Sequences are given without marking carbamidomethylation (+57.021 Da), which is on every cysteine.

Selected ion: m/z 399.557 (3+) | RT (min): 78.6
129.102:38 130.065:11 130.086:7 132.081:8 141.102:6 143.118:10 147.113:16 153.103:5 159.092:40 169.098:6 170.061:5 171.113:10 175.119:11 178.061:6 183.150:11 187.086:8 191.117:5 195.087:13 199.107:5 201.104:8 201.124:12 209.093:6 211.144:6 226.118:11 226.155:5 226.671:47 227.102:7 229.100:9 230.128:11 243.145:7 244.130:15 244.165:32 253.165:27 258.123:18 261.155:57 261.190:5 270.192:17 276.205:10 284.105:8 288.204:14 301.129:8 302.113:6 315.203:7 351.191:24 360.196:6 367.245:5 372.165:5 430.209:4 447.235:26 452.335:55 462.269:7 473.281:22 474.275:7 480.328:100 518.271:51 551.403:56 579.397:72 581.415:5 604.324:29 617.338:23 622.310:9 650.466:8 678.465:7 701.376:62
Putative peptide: IGHWAGIFAPK
Estimated confidence: 90%
Formula: C59H85N15O12
Share of listed intensity explained: 16%
Protein: Extra-cytoplasmic Solute Receptor (bug, Q1LIS8)
Location: 248-258
Measured neutral mass: 1195.649 Da
Fragment assignments: y1 (147.113); y2 (244.165); y3 (315.203); y4 (462.269); b2 (171.113); b6 (622.310); y1-H2O (129.102); y1-NH3 (130.086); y2-H2O (226.155); b2-H2O (153.103); a2 (143.118); immonium W (159.092)
Likely interfering peptide: LRPIVVAWNK (3+, m/z 399.25): y2 (261.155); b2 (270.192); b3 (367.245); y3 (447.235); b4 (480.328); y4 (518.271); b5 (579.397); y5 (617.338); b6 (678.465)

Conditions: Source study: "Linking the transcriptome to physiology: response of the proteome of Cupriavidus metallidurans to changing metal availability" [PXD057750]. Sample source (organism): Cupriavidus metallidurans CH34. Recorded for this sample: medium: Tris-buffered mineral salt medium with sodium gluconate. The proteins underwent trypsin digestion. Acquisition: HCD on Orbitrap Exploris 480.